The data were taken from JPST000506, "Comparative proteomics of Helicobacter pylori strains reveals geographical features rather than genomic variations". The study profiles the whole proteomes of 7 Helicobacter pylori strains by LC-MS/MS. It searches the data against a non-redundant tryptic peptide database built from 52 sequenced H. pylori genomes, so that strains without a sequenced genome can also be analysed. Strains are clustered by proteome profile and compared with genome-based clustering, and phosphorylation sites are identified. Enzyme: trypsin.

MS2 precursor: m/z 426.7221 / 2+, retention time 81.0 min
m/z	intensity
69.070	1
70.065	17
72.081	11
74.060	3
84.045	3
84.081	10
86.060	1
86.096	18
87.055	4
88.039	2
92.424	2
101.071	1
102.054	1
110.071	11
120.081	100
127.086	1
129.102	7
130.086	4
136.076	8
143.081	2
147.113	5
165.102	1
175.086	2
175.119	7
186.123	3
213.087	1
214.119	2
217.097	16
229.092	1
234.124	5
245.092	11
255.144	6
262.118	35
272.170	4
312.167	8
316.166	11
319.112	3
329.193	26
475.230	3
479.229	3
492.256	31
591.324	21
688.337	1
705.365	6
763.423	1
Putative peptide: FNAPFTR (75%)
Observed mass: 851.430 Da
Fragment assignments: imm P at 70.065; imm T at 74.060; imm N at 87.055; imm F at 120.081; y1 at 175.119; a2 at 234.124; b2-NH3 at 245.092; b2 at 262.118; int(APF) at 316.166; y5 at 591.324; y6-NH3 at 688.337; y6 at 705.365